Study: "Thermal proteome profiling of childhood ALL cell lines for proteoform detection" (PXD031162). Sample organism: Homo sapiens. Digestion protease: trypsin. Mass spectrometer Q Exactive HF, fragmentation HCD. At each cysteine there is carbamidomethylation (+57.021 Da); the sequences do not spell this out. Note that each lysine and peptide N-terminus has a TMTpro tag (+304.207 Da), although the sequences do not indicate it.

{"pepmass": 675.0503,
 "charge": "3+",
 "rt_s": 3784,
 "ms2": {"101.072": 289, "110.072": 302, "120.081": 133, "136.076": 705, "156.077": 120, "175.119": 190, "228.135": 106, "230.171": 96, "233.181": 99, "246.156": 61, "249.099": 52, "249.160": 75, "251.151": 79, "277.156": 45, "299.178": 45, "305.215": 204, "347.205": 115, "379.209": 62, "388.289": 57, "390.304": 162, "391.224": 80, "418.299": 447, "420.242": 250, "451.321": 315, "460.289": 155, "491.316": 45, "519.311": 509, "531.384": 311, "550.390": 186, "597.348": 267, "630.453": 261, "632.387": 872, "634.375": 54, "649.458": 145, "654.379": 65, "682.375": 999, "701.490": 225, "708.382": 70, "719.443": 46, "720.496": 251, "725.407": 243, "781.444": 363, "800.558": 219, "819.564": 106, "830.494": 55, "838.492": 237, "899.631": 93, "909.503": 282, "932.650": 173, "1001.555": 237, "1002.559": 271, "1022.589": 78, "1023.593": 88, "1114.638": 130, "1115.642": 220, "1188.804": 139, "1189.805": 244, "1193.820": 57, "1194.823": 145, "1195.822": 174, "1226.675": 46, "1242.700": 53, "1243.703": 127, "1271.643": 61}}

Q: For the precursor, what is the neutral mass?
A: 2022.129 Da; that is (m/z − 1.00728) times 3.

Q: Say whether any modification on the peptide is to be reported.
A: No, none.

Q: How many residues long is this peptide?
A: The peptide is 14 residues long.

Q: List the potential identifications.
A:
#1 DVYVQLYLQHLTAR | very strong, 99%

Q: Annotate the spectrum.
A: [(682.375, "b3+"), (136.076, "Imm-Y"), (519.311, "b2+"), (781.444, "b4+"), (110.072, "Imm-H"), (101.072, "Imm-Q"), (909.503, "b5+"), (1002.559, "y8+ isotope"), (597.348, "y5+"), (420.242, "b1+"), (725.407, "y6+"), (838.492, "y7+"), (1001.555, "y8+"), (305.215, "tag ion"), (175.119, "y1+"), (460.289, "y4+"), (1114.638, "y9+"), (347.205, "y3+"), (228.135, "internal-VQ"), (1023.593, "b6+ isotope"), (251.151, "internal-HL"), (1022.589, "b6+"), (249.160, "internal-LY-CO"), (708.382, "y6-NH3+"), (654.379, "a3+"), (379.209, "internal-LQH"), (246.156, "y2+"), (1242.700, "y10+"), (299.178, "y5++"), (491.316, "a2+"), (277.156, "internal-LY")]

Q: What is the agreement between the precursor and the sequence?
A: The calculated value is m/z 675.0480, and the resulting error is +3.3 ppm.